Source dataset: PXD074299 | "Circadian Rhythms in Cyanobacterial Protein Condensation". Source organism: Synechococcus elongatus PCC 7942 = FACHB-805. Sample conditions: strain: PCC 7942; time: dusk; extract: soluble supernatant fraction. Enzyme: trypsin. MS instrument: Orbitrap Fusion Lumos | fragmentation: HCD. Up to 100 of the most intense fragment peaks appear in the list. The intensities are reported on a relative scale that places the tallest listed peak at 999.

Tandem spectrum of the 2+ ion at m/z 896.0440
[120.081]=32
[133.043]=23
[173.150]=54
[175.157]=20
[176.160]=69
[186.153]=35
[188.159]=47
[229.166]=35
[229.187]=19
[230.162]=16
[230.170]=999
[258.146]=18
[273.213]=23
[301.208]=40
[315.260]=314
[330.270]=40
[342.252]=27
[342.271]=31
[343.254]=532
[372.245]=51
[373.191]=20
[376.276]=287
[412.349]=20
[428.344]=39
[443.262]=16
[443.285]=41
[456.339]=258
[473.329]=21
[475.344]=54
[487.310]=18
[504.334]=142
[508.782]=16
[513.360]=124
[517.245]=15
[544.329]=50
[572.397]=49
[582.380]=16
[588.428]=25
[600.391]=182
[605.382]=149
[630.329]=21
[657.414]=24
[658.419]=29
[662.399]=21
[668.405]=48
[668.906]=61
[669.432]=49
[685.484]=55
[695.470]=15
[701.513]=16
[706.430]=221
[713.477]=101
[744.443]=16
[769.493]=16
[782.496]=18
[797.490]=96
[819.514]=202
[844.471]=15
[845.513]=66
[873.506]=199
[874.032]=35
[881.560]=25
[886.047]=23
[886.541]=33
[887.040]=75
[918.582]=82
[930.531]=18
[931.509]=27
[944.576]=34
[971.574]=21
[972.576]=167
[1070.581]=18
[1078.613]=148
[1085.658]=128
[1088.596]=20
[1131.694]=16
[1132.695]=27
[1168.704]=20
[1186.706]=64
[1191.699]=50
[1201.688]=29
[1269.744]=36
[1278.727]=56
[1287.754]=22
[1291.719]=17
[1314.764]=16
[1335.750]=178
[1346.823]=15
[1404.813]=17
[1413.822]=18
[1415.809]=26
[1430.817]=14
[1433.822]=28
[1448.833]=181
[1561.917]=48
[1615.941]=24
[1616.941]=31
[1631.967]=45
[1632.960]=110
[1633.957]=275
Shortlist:
#1 [TMT6plex]-ILGSLC[Carbamidomethyl]VLTTQK[TMT6plex] - very high
Error: -0.4 ppm | Share of listed intensity explained: 71% | Bond coverage: 11 of 11 | Stretches of unproven order: none
Ions assigned: {"376.28": "y1", "504.33": "y2", "605.38": "y3", "706.43": "y4", "819.51": "y5", "918.58": "y6", "1078.61": "y7", "1191.70": "y8", "1278.73": "y9", "1335.75": "y10", "1448.83": "y11", "343.25": "b1", "456.34": "b2", "513.36": "b3", "600.39": "b4", "713.48": "b5", "873.51": "b6", "972.58": "b7", "1085.66": "b8", "1186.71": "b9", "1287.75": "b10", "1415.81": "b11", "487.31": "y2-NH3", "1430.82": "y11-H2O", "582.38": "b4-H2O", "695.47": "b5-H2O", "1168.70": "b9-H2O", "1269.74": "b10-H2O", "315.26": "a1", "428.34": "a2", "572.40": "a4", "685.48": "a5", "845.51": "a6", "944.58": "a7", "887.04": "precursor-H2O++", "258.15": "internal LGS", "373.19": "internal LC[Carbamidomethyl]V", "133.04": "C(cam) immonium", "230.17": "cleaved tag"}